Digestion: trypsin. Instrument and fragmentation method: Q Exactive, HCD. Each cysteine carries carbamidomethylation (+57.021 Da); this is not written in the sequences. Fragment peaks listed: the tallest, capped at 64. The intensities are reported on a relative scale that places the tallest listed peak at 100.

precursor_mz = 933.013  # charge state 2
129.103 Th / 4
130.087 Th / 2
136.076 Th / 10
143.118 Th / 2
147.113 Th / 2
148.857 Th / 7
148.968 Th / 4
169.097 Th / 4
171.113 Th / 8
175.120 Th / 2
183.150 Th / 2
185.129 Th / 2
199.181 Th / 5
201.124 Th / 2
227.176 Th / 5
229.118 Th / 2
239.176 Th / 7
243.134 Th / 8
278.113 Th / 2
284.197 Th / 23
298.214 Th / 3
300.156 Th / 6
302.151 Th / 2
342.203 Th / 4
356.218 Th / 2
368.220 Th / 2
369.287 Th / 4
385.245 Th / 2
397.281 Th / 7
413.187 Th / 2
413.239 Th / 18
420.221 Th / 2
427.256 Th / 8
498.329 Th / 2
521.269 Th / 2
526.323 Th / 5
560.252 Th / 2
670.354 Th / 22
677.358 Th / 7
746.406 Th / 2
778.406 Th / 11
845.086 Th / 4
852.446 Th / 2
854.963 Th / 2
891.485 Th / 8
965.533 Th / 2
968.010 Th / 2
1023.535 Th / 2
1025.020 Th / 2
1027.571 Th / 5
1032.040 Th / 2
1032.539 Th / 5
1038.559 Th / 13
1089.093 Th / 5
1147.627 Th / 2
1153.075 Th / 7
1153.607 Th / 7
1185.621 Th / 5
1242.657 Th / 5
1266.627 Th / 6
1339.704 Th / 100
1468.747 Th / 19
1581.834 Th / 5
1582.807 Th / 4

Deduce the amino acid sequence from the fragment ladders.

Converting the precursor at m/z 933.013 (2+) to neutral mass gives 1864.011 Da.

y ladder from the C-terminus, baseline water + proton = 19.018:
y1 175.120: +156.102 = R
y 420.221: +245.101 = maybe M + N; order not shown
y 521.269: +101.048 = T
y 677.358: +156.089 = maybe R, or G + V; order not shown
y 778.406: +101.048 = T
y 891.485: +113.079 = L/I
y 1038.559: +147.074 = F
y 1185.621: +147.062 = F
y 1242.657: +57.036 = G
y 1339.704: +97.047 = P
y 1468.747: +129.043 = E
y 1581.834: +113.087 = L/I
Subtracting the last y ion from MH+: 283.18 = a gap, not read here

Here is the b series, read from the N-terminus and starting from a proton (1.007):
b2 171.113: +170.106 = maybe A + V, or G + L/I; order not shown
b3 284.197: +113.084 = L/I
b4 397.281: +113.084 = L/I
b5 526.323: +129.042 = E

Result: (170.106 Da)LLEPGFFLT(156.089 Da)T(245.101 Da)R, incomplete where a mass is shown. I and L are not distinguished.

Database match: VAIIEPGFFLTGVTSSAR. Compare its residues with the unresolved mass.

Gap 170.106 -> VA (170.106)
Gap 156.089 -> GV (156.090)
Gap 245.101 -> SSA (245.101)
Peptide mass: 1864.009 Da (calculated).

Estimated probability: 99%
Fragment matches:
mz,ion
143.12,a2
171.11,b2
175.12,y1
185.13,internal AI
199.18,internal II-CO
201.12,internal VT
227.18,internal II
243.13,internal IE
284.20,b3
298.21,internal AII
302.15,internal PGF
356.22,internal IIE
369.29,a4
397.28,b4
420.22,y4
427.26,internal AIIE
498.33,a5
521.27,y5
526.32,b5
670.35,y13(2+)
677.36,y7
778.41,y8
891.49,y9
1038.56,y10
1185.62,y11
1242.66,y12
1339.70,y13
1468.75,y14
1581.83,y15